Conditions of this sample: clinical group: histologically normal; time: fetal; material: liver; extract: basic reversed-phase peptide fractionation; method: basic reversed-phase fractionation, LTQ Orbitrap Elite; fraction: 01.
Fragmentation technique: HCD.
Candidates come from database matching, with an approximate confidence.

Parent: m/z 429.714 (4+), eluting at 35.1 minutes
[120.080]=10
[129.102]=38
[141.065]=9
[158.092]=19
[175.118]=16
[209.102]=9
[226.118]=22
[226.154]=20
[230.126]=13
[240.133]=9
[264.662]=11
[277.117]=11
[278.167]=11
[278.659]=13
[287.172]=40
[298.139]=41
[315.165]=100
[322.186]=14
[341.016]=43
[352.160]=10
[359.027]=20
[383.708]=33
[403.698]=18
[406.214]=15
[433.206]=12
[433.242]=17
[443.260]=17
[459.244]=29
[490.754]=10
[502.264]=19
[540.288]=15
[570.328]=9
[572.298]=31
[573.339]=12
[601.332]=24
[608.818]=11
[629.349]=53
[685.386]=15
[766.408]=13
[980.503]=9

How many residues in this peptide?
Its length is 16 residues.

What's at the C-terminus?
R (arginine).

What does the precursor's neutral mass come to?
1714.827 Da, obtained as 4 × (m/z − 1.00728).

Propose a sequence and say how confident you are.
1. NAGGEAHVDVHGIHFR, high, 99%

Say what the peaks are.
175.118: y1+
322.186: y2+
459.244: y3+
230.126: y3++
629.349: y5+
766.408: y6+
383.708: y6++
433.242: y7++
980.503: y8+
490.754: y8++
540.288: y9++
608.818: y10++
406.214: y10+++
158.092: a2+
352.160: int. HVD
120.080: Imm-F

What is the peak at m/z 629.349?
The ion observed at m/z 629.349 is y5+. It represents the last 5 residues (GIHFR), charge 1+.

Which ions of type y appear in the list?
y1, y2, y3, y5, y6, y7, y8, y9 and y10.